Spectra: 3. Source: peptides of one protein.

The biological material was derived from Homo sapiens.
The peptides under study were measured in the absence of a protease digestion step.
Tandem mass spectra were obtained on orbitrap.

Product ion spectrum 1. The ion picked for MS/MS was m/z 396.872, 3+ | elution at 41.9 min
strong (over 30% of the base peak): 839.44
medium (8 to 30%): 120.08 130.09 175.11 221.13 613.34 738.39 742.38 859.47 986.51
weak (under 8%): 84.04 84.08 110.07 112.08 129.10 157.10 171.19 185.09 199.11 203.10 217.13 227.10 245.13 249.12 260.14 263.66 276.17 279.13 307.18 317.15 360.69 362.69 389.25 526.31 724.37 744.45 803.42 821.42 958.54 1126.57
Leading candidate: TTFPESHLRT (99%)
Peak annotations: 84.04 Imm-E-H2O | 110.07 Imm-H | 120.08 Imm-F | 175.11 a2 | 185.09 b2-H2O | 199.11 int(PE-CO) | 203.10 b2 | 217.13 int(FP-CO) | 221.13 int(TF-CO) | 227.10 int(PE) | 245.13 int(FP) | 249.12 int(TF) | 263.66 y4 2+ | 276.17 y2 | 307.18 y5 2+ | 362.69 y6-H2O 2+ | 389.25 y3 | 526.31 y4 | 613.34 y5 | 724.37 y6-H2O | 742.38 y6 | 821.42 y7-H2O | 839.44 y7 | 986.51 y8

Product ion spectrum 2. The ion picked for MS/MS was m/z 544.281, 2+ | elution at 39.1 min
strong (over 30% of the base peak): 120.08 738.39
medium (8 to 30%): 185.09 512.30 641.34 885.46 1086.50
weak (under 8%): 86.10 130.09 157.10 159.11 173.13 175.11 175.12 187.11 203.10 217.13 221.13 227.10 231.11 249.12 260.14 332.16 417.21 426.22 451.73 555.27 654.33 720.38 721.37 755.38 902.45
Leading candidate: TTFPESHLR (99%)
Peak annotations: 86.10 Imm-L/I | 120.08 Imm-F | 175.11 a2 | 175.12 y1 | 185.09 b2-H2O | 203.10 b2 | 221.13 int(TF-CO) | 227.10 int(PE) | 231.11 int(TF-H2O) | 249.12 int(TF) | 332.16 b3-H2O | 512.30 y4 | 641.34 y5 | 720.38 y6-H2O | 721.37 y6-NH3 | 738.39 y6 | 885.46 y7
Probably mixed in: SVFTVEGGHR (2+, m/z 544.78): 187.11 b2 | 426.22 y4 | 555.27 y5 | 654.33 y6 | 755.38 y7 | 902.45 y8

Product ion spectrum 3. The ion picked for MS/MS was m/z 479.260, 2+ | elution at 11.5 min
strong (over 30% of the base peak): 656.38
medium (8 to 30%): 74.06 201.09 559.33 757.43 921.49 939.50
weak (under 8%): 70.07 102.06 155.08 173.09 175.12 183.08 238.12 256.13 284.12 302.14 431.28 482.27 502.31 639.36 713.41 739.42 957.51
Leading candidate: EATPGAQKR (99%)
Peak annotations: 70.07 Imm-P | 74.06 Imm-T | 102.06 a1 | 155.08 int(PG) | 173.09 a2 | 175.12 y1 | 183.08 b2-H2O | 201.09 b2 | 238.12 int(TPG-H2O) | 256.13 int(TPG) | 284.12 b3-H2O | 302.14 b3 | 431.28 y3 | 482.27 int(PGAQK) | 502.31 y4 | 559.33 y5 | 639.36 y6-NH3 | 656.38 y6 | 739.42 y7-H2O | 757.43 y7 | 957.51 p

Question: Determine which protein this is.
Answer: Gamma-interferon-inducible protein 16 (IFI16, Q16666).

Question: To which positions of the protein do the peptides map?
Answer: EATPGAQKR (121-129), TTFPESHLR (419-427), TTFPESHLRT (419-428).

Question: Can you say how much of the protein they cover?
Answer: 19 of 785 residues; coverage 2%.